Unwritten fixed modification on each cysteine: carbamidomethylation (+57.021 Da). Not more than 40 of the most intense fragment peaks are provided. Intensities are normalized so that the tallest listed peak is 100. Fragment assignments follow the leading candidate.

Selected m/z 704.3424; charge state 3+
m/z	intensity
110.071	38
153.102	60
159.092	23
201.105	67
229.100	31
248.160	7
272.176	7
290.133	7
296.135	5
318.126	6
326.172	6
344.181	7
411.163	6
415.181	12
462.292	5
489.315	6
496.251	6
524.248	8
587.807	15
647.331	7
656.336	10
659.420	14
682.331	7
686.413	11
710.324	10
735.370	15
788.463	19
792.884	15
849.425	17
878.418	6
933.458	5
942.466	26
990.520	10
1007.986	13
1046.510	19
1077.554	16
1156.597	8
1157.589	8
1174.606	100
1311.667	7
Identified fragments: 489.315 is y4+, 659.420 is y6+ +GI, 788.463 is y7+ +E, 990.520 is y9+ +SD, 1077.554 is y10+ +S, 1174.606 is y11+ +P, 587.807 is y11++, 1311.667 is y12+ +H, 656.336 is y12++, 735.370 is y14++ +GT, 229.100 is b2+ +PM, 415.181 is b3+ +W, 1156.597 is y11-H2O+, 1157.589 is y11-NH3+, 647.331 is y12-H2O++, 933.458 is y17-NH3++, 201.105 is a2+, 290.133 is int MW-CO, 296.135 is int GTH, 318.126 is int MW, 110.071 is imm. H, 159.092 is imm. W
Proposed peptides: {"PMWLNGTHPSSDEGIVSRK": "fairly confident, 90%"}
Molecular formula: C91H143N27O29S
Monoisotopic mass: 2110.0266 Da
Precursor error: -10.0 ppm
Intensity explained: 65%
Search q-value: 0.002
Taxon: Homo sapiens
Order not shown by the fragments: P1-M2, L4-N5, G6-T7, S11-D12, G14-I15, V16-K19

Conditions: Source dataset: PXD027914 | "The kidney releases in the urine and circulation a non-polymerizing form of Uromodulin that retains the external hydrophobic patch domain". Organism of origin: Homo sapiens. The sample: material: urine; method: Orbitrap Exploris 480, FAIMS 3 compensation voltages, 180 min gradient. Protease for the digest: trypsin. Peptide fragmentation: HCD.